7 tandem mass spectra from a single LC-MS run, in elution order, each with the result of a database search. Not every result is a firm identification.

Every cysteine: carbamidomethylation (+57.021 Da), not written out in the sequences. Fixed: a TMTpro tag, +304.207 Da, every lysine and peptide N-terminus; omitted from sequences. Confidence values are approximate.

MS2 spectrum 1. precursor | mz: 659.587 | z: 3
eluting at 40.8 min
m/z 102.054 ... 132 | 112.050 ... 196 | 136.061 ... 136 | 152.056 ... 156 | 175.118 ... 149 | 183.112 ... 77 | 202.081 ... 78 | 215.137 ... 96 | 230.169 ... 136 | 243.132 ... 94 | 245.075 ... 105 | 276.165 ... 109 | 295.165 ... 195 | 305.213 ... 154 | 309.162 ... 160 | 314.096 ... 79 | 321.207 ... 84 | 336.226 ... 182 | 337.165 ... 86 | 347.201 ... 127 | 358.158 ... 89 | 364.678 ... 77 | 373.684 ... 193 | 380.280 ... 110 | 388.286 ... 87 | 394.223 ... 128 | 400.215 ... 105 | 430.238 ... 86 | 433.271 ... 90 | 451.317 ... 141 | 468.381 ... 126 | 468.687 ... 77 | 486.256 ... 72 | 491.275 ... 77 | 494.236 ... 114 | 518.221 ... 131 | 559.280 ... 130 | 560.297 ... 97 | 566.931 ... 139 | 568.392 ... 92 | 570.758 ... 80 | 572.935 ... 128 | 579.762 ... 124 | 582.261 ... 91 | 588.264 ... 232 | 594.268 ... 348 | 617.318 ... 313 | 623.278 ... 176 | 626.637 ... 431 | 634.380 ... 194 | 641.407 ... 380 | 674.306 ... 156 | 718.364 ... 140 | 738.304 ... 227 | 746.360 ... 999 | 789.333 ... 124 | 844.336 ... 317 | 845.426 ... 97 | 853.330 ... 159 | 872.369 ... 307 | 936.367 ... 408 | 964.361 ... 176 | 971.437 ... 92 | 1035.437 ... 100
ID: GES(+79.97)GEVT(+79.97)DDEM(+15.99)ATR
Assignment confidence: almost certain
Modified residues: phosphorylation on S3, phosphorylation on T7 and oxidation on M11
Calculated monoisotopic mass: 1975.7444 Da
Precursor neutral mass: 1975.739 Da
Stretches of unproven order: G1-E2, S3-E5, V6-T7
Peak assignments: 175.118: y1, 276.165: y2, 347.201: y3, 494.236: y4, 623.278: y5, 738.304: y6, 853.330: y7, 491.275: b2, 844.336: b5, 430.238: y4-CH4SO, 559.280: y5-CH4SO, 674.306: y6-CH4SO, 789.333: y7-CH4SO, 936.367: y8-H3PO4, 468.687: y8-H3PO4(2+), 1035.437: y9-H3PO4, 518.221: y9-H3PO4(2+), 560.297: b3-H3PO4, 617.318: b4-H3PO4, 746.360: b5-H3PO4, 845.426: b6-H3PO4, 102.054: imm(E), 305.213: whole tag

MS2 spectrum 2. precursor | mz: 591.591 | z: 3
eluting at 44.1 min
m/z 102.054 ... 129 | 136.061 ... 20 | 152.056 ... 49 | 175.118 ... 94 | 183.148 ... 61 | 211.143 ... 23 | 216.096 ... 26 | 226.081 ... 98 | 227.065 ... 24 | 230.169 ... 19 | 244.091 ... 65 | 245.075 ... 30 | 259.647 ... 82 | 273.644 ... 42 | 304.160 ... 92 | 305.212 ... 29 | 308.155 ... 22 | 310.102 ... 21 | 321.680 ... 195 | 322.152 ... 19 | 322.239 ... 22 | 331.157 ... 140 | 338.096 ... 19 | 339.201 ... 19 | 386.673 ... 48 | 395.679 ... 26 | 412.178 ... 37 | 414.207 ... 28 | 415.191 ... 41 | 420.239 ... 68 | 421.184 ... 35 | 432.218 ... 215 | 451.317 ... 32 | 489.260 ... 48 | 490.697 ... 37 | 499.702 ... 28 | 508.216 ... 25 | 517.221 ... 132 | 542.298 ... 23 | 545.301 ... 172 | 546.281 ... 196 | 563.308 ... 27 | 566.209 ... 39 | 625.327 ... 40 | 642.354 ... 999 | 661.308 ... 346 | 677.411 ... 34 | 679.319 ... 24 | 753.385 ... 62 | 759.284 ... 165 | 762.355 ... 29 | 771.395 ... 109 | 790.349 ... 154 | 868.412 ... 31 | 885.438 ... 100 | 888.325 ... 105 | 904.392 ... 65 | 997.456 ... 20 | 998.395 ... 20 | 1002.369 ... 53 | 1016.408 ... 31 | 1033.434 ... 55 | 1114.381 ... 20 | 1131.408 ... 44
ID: DS(+79.97)GDENEPIQER
Assignment confidence: almost certain
Modified residues: phosphorylation on S2
Calculated monoisotopic mass: 1771.7586 Da
Precursor neutral mass: 1771.751 Da
Stretches of unproven order: S2-D4
Peak assignments: 175.118: y1, 304.160: y2, 432.218: y3, 545.301: y4, 642.354: y5, 321.680: y5(2+), 771.395: y6, 885.438: y7, 420.239: b1, 759.284: b4, 888.325: b5, 1002.369: b6, 1131.408: b7, 414.207: y3-H2O, 415.191: y3-NH3, 625.327: y5-NH3, 753.385: y6-H2O, 868.412: y7-NH3, 997.456: y8-NH3, 489.260: b2-H3PO4, 546.281: b3-H3PO4, 661.308: b4-H3PO4, 790.349: b5-H3PO4, 904.392: b6-H3PO4, 1033.434: b7-H3PO4, 1114.381: b7-NH3, 183.148: internal PI-CO, 211.143: internal PI, 216.096: internal EN-CO, 226.081: internal EN-H2O, 227.065: internal DE-H2O, 244.091: internal EN, 245.075: internal DE, 339.201: internal PIQ, 102.054: imm(E), 305.212: whole tag

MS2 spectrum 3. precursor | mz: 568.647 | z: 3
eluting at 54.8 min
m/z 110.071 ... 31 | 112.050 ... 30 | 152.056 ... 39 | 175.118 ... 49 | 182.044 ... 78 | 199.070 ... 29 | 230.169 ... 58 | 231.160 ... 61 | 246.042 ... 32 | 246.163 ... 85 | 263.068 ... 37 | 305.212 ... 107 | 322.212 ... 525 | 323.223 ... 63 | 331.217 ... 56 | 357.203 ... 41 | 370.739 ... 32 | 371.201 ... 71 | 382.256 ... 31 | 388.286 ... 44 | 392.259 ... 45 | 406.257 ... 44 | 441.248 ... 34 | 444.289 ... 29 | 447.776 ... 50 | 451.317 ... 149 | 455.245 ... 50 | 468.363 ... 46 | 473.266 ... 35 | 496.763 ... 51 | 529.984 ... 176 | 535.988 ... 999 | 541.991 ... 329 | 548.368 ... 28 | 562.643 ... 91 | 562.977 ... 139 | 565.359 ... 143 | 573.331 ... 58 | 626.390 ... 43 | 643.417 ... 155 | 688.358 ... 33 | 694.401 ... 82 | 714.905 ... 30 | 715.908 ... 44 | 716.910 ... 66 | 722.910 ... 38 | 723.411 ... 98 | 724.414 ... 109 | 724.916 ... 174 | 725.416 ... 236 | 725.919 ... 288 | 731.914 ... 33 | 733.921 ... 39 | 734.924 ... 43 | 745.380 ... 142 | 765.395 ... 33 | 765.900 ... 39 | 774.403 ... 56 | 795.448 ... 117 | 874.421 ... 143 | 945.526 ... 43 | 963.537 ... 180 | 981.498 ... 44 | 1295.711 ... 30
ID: RLS(+79.97)PATENK
Assignment confidence: almost certain
Modified residues: phosphorylation on S3
Calculated monoisotopic mass: 1702.9264 Da
Precursor neutral mass: 1702.919 Da
Stretches of unproven order: L2-S3, P4-A5
Peak assignments: 451.317: y1, 565.359: y2, 694.401: y3, 795.448: y4, 963.537: y6, 231.160: b1(2+), 371.201: b3(2+), 455.245: b5(2+), 945.526: y6-H2O, 473.266: y6-H2O(2+), 643.417: b3-H3PO4, 322.212: b3-H3PO4(2+), 370.739: b4-H3PO4(2+), 406.257: b5-H3PO4(2+), 496.763: b6-H2O(2+), 535.988: precursor-H3PO4(3+), 562.643: precursor-H2O(3+), 305.212: whole tag, 562.977: precursor-H2O(3+) isotope

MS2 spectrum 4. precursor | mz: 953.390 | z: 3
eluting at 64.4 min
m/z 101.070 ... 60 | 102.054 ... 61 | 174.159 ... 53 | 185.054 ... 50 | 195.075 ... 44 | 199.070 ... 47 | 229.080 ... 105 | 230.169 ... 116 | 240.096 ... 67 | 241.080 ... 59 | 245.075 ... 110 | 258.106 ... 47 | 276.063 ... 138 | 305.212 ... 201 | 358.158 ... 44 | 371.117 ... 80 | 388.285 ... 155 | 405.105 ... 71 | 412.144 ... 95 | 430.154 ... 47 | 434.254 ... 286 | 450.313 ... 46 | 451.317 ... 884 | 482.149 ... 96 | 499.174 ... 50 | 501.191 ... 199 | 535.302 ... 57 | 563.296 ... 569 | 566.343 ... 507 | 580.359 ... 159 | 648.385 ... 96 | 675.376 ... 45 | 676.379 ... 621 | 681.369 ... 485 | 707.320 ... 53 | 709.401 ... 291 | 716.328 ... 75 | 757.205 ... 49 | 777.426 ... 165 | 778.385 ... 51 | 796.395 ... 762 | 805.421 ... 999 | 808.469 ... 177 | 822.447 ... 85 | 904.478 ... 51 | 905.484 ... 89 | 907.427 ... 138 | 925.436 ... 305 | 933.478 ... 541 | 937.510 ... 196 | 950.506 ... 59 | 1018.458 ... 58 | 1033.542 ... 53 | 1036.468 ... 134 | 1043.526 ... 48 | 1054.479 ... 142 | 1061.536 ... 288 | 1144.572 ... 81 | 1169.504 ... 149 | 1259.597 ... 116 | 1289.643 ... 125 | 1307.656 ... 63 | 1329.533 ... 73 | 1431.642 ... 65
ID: EELEQQT(+79.97)DGDCDEEDDDK
Assignment confidence: highly likely
Modified residues: phosphorylation on T7
Calculated monoisotopic mass: 2857.1618 Da
Precursor neutral mass: 2857.148 Da
Stretches of unproven order: T7-D10
Peak assignments: 451.317: y1, 566.343: y2, 681.369: y3, 796.395: y4, 925.436: y5, 1054.479: y6, 1169.504: y7, 1329.533: y8, 434.254: b1, 563.296: b2, 676.379: b3, 805.421: b4, 933.478: b5, 1061.536: b6, 778.385: y4-H2O, 907.427: y5-H2O, 1036.468: y6-H2O, 1043.526: b6-H2O, 1144.572: b7-H3PO4, 1259.597: b8-H3PO4, 1431.642: b10-H3PO4, 535.302: a2, 648.385: a3, 777.426: a4, 905.484: a5, 1033.542: a6, 240.096: internal EQ-H2O, 245.075: internal DE, 258.106: internal EQ, 276.063: internal DC, 405.105: internal CDE, 101.070: imm(Q), 102.054: imm(E), 305.212: whole tag

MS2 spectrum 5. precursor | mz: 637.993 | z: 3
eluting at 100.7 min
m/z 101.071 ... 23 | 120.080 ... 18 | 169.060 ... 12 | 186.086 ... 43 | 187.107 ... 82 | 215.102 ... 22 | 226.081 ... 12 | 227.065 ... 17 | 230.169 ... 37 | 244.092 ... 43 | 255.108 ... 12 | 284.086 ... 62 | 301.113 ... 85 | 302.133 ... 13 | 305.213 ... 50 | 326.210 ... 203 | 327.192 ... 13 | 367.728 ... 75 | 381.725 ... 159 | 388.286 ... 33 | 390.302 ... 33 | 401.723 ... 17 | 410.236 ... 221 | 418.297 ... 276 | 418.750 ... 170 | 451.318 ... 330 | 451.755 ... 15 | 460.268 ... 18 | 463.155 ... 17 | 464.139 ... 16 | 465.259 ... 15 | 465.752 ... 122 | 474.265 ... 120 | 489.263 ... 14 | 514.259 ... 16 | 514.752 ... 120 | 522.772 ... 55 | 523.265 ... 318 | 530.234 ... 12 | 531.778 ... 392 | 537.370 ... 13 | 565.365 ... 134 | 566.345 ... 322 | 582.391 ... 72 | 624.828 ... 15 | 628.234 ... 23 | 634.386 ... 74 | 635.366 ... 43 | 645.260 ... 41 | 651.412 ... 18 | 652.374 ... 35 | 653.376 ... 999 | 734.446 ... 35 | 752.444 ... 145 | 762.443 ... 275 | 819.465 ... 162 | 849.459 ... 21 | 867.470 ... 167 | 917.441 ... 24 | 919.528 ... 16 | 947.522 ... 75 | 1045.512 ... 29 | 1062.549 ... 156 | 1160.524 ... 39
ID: LFS(+79.97)QGQDVSDK
Assignment confidence: almost certain
Modified residues: phosphorylation on S3
Calculated monoisotopic mass: 1910.9636 Da
Precursor neutral mass: 1910.957 Da
Stretches of unproven order: S3-G5
Peak assignments: 451.318: y1, 566.345: y2, 653.376: y3, 327.192: y3(2+), 752.444: y4, 867.470: y5, 418.297: b1, 565.365: b2, 917.441: b5, 1160.524: b7, 635.366: y3-H2O, 849.459: y5-H2O, 489.263: y6-H2O(2+), 634.386: b3-H3PO4, 762.443: b4-H3PO4, 819.465: b5-H3PO4, 947.522: b6-H3PO4, 1062.549: b7-H3PO4, 390.302: a1, 537.370: a2, 186.086: internal QG, 187.107: internal VS, 215.102: internal DV, 244.092: internal QD, 301.113: internal GQD, 302.133: internal DVS, 101.071: imm(Q), 120.080: imm(F), 305.213: whole tag

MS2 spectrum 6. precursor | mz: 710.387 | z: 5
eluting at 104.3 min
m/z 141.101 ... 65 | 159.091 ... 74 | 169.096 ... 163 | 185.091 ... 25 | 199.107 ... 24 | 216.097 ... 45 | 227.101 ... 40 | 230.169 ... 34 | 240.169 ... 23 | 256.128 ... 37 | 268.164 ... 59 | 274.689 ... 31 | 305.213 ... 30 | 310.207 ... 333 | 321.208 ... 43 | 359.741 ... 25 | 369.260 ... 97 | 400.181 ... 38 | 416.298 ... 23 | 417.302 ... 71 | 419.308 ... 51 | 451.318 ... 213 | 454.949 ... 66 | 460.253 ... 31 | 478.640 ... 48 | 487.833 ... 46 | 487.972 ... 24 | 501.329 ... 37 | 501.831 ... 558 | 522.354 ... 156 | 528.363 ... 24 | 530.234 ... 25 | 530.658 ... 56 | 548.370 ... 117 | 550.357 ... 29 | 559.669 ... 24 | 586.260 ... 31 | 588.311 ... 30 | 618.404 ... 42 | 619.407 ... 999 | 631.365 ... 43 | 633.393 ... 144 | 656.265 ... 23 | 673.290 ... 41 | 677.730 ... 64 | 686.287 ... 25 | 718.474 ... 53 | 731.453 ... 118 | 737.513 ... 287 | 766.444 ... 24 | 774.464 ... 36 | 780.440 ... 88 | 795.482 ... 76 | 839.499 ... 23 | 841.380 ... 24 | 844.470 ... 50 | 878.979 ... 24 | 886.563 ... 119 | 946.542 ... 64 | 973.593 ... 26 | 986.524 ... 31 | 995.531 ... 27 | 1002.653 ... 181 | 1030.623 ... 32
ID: KPPAPPS(+79.97)PVQSQSPSTNWSPAVPAK
Assignment confidence: almost certain
Modified residues: phosphorylation on S7
Calculated monoisotopic mass: 3546.9058 Da
Precursor neutral mass: 3546.899 Da
Stretches of unproven order: P2-A4, P6-V9, S11-S13, P14-W18, P20-A21
Peak assignments: 451.318: y1, 522.354: y2, 619.407: y3, 310.207: y3(2+), 718.474: y4, 359.741: y4(2+), 886.563: y6, 973.593: y7, 737.513: b1, 369.260: b1(2+), 1002.653: b4, 501.831: b4(2+), 550.357: b5(2+), 780.440: b9(2+), 844.470: b10(2+), 995.531: b13(2+), 633.393: b7-H3PO4(2+), 731.453: b9-H3PO4(2+), 795.482: b10-H3PO4(2+), 878.979: b11-H2O(2+), 946.542: b13-H3PO4(2+), 986.524: b13-H2O(2+), 141.101: internal PA-CO, 169.096: internal PA, 185.091: internal SP, 216.097: internal QS, 256.128: internal SPA, 268.164: internal PAV, 400.181: internal SQSP, 460.253: internal PPAPP, 586.260: internal PSTNW, 673.290: internal PSTNWS, 686.287: internal PPS(+79.97)PVQ, 159.091: imm(W), 305.213: whole tag

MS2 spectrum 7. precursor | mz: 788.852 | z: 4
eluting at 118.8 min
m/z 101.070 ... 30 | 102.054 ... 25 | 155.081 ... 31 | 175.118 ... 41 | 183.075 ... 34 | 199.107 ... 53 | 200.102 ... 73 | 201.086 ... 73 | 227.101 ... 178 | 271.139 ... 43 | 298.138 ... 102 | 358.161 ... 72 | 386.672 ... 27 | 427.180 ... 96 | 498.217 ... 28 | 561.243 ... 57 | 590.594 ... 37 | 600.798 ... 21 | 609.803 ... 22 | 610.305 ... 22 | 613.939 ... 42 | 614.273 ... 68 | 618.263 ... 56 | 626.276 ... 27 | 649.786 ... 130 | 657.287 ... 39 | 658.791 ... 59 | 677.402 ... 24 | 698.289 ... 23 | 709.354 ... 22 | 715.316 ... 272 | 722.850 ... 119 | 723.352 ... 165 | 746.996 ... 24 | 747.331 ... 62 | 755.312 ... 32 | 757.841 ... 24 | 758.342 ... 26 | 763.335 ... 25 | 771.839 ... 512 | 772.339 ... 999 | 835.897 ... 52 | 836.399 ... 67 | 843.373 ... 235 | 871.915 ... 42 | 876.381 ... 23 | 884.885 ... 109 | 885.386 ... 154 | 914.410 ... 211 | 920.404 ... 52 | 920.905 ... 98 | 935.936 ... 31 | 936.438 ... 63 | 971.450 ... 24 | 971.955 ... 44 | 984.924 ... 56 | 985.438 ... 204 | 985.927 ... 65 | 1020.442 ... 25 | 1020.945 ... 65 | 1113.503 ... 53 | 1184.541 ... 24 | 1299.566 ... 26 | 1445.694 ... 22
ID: RFSFCFS(+79.97)PEPEAEAQAAAGPGPCER
Assignment confidence: more likely than not
Other contenders: RFS(+79.97)FCFSPEPEAEAQAAAGPGPCER [less likely]
Same sequence; the site is what is uncertain.
Precursor neutral mass: 3151.379 Da
Peak assignments for the first candidate: 175.118: y1, 561.243: y4, 618.263: y5, 715.316: y6, 358.161: y6(2+), 772.339: y7, 386.672: y7(2+), 843.373: y8, 914.410: y9, 985.438: y10, 1113.503: y11, 1184.541: y12, 658.791: b7(2+), 771.839: b9(2+), 884.885: b11(2+), 920.404: b12(2+), 984.924: b13(2+), 1020.442: b14(2+), 698.289: y6-NH3, 755.312: y7-NH3, 677.402: b3-H2O, 609.803: b7-H3PO4(2+), 649.786: b7-H2O(2+), 722.850: b9-H3PO4(2+), 835.897: b11-H3PO4(2+), 935.936: b13-H3PO4(2+), 971.450: b14-H3PO4(2+), 155.081: internal GP, 183.075: internal EA-H2O, 199.107: internal PE-CO, 200.102: internal AQ, 201.086: internal EA, 227.101: internal PE, 271.139: internal AQA, 298.138: internal PEA, 427.180: internal EPEA, 498.217: internal PEAEA, 626.276: internal PEAEAQ, 101.070: imm(Q), 102.054: imm(E), 610.305: b7-H3PO4(2+) isotope, 723.352: b9-H3PO4(2+) isotope, 836.399: b11-H3PO4(2+) isotope, 885.386: b11(2+) isotope, 920.905: b12(2+) isotope, 936.438: b13-H3PO4(2+) isotope, 971.955: b14-H3PO4(2+) isotope

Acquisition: Sample conditions: fraction: 1. Protein cleavage by trypsin. Fragmentation was done with HCD.